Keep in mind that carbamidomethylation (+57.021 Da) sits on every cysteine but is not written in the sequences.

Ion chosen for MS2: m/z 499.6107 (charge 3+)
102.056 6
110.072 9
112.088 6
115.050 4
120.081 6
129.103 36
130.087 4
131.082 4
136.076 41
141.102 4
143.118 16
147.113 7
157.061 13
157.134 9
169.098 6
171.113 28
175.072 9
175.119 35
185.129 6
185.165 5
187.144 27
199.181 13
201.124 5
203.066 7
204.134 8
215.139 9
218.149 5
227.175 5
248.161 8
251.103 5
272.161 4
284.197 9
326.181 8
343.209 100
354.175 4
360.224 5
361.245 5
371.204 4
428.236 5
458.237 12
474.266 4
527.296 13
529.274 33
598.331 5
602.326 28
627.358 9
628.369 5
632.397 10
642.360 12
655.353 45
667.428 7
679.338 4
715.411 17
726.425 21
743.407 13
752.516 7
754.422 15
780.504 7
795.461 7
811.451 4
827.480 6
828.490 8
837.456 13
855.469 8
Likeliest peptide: RQLEAGVTLADPAR
Posterior probability: 99%
Modifications: none
Chemical formula: C63H109N21O21
Calculated mass: 1495.8107 Da
Error: -0.3 ppm
Share of listed intensity explained: 45%
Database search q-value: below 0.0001
Protein's organism: Bordetella bronchiseptica
Measured neutral mass: 1495.810 Da
Order not shown by the fragments: R1-E4, P12-A13
Explained peaks:
immonium E 102.06
immonium R-NH3 112.09
y1 175.12
y3-NH3 326.18
y3 343.21
b8++ 428.24
y4 458.24
b4 527.30
y5 529.27
b5 598.33
a6 627.36
y6 642.36
b6 655.35
a7 726.43
y7 743.41
b7 754.42
a8 827.48
b8-H2O 837.46
b8 855.47
Probably co-isolated: VAIIGANGVGK, 2+, precursor 499.80. Ions: y1 147.11, b2 171.11, y2 204.13, b3 284.20, y4 360.22, y5 474.27, y7 602.33, y8 715.41, y9 828.49

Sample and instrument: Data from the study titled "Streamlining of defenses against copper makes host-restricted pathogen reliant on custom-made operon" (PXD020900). Sample: Bordetella bronchiseptica. The protein sample was treated with trypsin for digestion. The spectra were recorded on Q Exactive.